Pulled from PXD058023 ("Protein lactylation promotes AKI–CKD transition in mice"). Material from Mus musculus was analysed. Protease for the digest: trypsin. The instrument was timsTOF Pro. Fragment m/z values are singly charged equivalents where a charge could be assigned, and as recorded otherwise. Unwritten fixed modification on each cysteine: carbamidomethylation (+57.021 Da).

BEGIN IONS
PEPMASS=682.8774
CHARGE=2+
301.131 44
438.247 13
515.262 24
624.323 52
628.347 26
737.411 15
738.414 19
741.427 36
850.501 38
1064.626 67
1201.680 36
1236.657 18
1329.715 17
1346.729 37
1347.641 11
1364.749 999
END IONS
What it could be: {"YHK[hydroxyisobutyryl]LIWGPHK": "very likely"}
PTMs: hydroxyisobutyrylation on K3
Bonds covered: 6 of 9
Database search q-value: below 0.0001
Protein: Protein transport protein Sec31A (Sec31a, Q3UPL0)
Protein's organism: Mus musculus
Precursor neutral mass: 1363.740 Da
Residues whose order the peaks leave open: G7-K10
Peak identities:
m/z 438.247: y4
m/z 624.323: y5
m/z 737.411: y6
m/z 850.501: y7
m/z 1064.626: y8
m/z 1201.680: y9
m/z 301.131: b2
m/z 515.262: b3
m/z 628.347: b4
m/z 741.427: b5
m/z 1364.749: p